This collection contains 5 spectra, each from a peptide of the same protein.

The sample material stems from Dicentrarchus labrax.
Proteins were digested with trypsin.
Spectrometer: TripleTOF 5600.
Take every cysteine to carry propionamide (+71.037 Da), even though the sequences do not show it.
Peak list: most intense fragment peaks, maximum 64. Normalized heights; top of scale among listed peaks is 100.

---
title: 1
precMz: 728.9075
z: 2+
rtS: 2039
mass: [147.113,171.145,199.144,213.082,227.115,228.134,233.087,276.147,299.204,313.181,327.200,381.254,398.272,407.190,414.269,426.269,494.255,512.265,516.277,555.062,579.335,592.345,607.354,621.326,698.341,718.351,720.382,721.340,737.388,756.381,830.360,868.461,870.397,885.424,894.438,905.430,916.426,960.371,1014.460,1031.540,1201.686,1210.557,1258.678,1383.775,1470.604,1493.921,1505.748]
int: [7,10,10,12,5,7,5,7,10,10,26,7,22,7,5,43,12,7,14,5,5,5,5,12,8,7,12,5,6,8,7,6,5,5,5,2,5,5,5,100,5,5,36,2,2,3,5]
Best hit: VVGGLPDVVTIMEK - near certain
Interpreted peaks: 1031.54 is y9, 426.27 is b5, 1258.68 is y12, 327.20 is internal VGGL, 398.27 is a5, 516.28 is y9 2+, 621.33 is y5, 720.38 is y6, 199.14 is b2, 313.18 is b4, 147.11 is y1, 228.13 is internal GGL, 407.19 is y3

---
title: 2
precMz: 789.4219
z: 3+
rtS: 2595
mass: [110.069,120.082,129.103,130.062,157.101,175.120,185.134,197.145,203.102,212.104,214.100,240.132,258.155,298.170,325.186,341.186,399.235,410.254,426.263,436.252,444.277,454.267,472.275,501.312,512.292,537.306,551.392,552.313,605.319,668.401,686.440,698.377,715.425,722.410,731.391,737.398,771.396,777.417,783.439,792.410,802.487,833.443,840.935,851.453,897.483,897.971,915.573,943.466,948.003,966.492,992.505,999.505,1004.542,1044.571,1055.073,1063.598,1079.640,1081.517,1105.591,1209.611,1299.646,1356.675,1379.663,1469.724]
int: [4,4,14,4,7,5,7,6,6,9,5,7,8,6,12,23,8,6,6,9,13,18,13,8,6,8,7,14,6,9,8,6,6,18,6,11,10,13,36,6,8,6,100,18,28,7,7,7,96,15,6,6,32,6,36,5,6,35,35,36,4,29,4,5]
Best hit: GVTTLTLPNLFKDDEGLYTLR - near certain
Interpreted peaks: 840.94 is y14 2+, 948.00 is y16 2+, 1055.07 is y18 2+, 1209.61 is y10, 1081.52 is y9, 1105.59 is y19 2+, 1004.54 is y17 2+, 1356.68 is y11, 897.48 is y15 2+, 341.19 is b4-H2O, 722.41 is y6, 454.27 is b5-H2O, 851.45 is y7, 966.49 is y8, 129.10 is a2, 552.31 is y4, 472.28 is b5, 325.19 is internal LPN, 737.40 is y19 3+, 212.10 is internal PN, 668.40 is b7-H2O, 240.13 is b3-H2O, 833.44 is y7-H2O, 792.41 is y13 2+, 203.10 is internal TT, 605.32 is y10 2+, 175.12 is y1, 120.08 is imm(F)

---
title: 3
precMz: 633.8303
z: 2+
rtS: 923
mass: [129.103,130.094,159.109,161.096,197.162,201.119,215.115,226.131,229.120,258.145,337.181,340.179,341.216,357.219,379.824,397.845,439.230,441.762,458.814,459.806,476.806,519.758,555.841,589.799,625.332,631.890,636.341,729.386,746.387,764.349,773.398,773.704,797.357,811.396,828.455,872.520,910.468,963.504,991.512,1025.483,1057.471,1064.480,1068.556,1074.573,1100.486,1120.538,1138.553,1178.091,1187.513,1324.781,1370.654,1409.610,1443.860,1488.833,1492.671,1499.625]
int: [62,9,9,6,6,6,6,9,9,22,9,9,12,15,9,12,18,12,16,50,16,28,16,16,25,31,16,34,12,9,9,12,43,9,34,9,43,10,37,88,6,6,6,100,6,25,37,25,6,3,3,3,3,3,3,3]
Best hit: KLDLSGDVYEK - near certain
Interpreted peaks: 1025.48 is y9, 129.10 is y1-H2O, 797.36 is y7, 910.47 is y8, 1138.55 is y10, 991.51 is b9, 729.39 is b7, 828.46 is b8, 1120.54 is b10, 258.15 is y2-H2O, 357.22 is b3

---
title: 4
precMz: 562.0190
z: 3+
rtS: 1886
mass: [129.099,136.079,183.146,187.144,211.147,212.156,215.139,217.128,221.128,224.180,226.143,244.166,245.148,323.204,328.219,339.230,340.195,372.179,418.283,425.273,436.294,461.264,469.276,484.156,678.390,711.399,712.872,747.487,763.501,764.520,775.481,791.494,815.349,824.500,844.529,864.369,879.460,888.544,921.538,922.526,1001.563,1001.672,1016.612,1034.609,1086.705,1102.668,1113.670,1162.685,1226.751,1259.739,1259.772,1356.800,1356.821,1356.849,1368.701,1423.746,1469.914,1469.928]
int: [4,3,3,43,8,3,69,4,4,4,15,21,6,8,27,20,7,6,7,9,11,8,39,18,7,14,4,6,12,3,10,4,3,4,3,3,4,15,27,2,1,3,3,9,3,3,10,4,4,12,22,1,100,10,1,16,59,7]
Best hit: TIIPPKLPIEIPQPK - near certain
Interpreted peaks: 1356.82 is y12, 215.14 is b2, 1469.91 is y13, 187.14 is a2, 469.28 is y4, 921.54 is y8, 328.22 is b3, 1259.77 is y11, 244.17 is y2, 711.40 is y6, 763.50 is b7, 425.27 is b4, 1034.61 is y9, 824.50 is y7, 1016.61 is y9-H2O, 1102.67 is b10

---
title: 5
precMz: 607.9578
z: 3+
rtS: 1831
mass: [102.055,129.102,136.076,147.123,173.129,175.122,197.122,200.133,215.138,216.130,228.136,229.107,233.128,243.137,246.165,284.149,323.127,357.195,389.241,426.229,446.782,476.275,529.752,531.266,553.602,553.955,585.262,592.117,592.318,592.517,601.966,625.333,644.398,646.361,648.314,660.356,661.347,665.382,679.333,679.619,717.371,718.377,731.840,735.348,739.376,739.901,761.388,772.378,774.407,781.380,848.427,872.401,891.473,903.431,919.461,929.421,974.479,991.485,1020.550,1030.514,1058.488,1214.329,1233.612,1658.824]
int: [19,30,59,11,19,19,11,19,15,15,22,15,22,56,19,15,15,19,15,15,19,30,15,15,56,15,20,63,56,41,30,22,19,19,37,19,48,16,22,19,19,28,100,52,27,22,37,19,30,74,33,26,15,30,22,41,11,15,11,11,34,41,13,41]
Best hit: YPVSGLFEGHSYYFR - near certain
Interpreted peaks: 731.84 is y12 2+, 781.38 is y13 2+, 136.08 is imm(Y), 553.60 is y14 3+, 735.35 is y5, 929.42 is y7, 1658.82 is y14, 648.31 is y4, 1058.49 is y8, 601.97 is prec-H2O 3+, 872.40 is y6, 233.13 is a2, 679.33 is y11-H2O 2+, 175.12 is y1, 102.06 is imm(E), 772.38 is y13-H2O 2+

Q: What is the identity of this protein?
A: Myomesin-2 (myom2b, A0A8P4G035).

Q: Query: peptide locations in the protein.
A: GVTTLTLPNLFKDDEGLYTLR (246-266), YPVSGLFEGHSYYFR (352-366), KLDLSGDVYEK (1228-1238), VVGGLPDVVTIMEK (1259-1272), TIIPPKLPIEIPQPK (1366-1380).

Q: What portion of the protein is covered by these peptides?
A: In residues: 76 of 1411, or 5%.